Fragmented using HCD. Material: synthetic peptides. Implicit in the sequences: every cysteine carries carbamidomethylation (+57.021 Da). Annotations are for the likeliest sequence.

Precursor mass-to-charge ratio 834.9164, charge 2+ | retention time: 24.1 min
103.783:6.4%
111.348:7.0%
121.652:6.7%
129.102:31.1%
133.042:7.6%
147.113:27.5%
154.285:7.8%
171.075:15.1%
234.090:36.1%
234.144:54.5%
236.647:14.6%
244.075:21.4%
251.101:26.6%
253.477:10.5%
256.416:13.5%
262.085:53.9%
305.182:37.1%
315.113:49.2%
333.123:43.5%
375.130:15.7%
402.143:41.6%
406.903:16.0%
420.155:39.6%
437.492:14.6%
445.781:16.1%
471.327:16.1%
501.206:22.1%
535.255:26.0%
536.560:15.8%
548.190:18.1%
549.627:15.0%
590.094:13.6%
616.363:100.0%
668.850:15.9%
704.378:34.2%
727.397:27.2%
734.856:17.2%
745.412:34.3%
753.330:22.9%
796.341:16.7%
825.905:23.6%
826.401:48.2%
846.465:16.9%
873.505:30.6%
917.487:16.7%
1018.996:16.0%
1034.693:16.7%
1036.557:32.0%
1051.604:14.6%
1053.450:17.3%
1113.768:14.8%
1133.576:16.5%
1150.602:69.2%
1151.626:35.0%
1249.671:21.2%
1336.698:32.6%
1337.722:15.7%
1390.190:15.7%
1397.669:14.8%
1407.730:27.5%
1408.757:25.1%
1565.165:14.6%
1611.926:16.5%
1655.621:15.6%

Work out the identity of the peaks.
[(147.113, "y(1) +K"), (234.144, "y(2) +S"), (305.182, "y(3) +A"), (616.363, "y(6) +PTL"), (745.412, "y(7) +E"), (873.505, "y(8) +K"), (1036.557, "y(9) +Y"), (1150.602, "y(10) +N"), (1249.671, "y(11) +V"), (1336.698, "y(12) +S"), (668.850, "y(12)++"), (1407.730, "y(13) +A"), (704.378, "y(13)++"), (262.085, "b(2) +CT"), (333.123, "b(3) +A"), (420.155, "b(4) +S"), (796.341, "b(7) +VNY"), (1053.450, "b(9) +KE"), (129.102, "y(1)-H2O"), (727.397, "y(7)-H2O"), (1133.576, "y(10)-NH3"), (244.075, "b(2)-H2O"), (315.113, "b(3)-H2O"), (402.143, "b(4)-H2O"), (501.206, "b(5)-H2O"), (133.042, "a(1)"), (234.090, "a(2)"), (825.905, "precursor-H2O++"), (826.401, "precursor-NH3++")]

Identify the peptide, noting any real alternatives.
CTASVNYKEPTLASK
Estimated probability: 99%

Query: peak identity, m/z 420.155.
The identity of the m/z 420.155 peak is b(4): the first 4 residues (CTAS), charge 1+.

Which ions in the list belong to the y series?
y1, y2, y3, y6, y7, y8, y9, y10, y11, y12 and y13.

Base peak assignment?
It is y(6) at m/z 616.363: the last 6 residues (PTLASK), charge 1+.

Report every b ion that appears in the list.
b2, b3, b4, b7 and b9.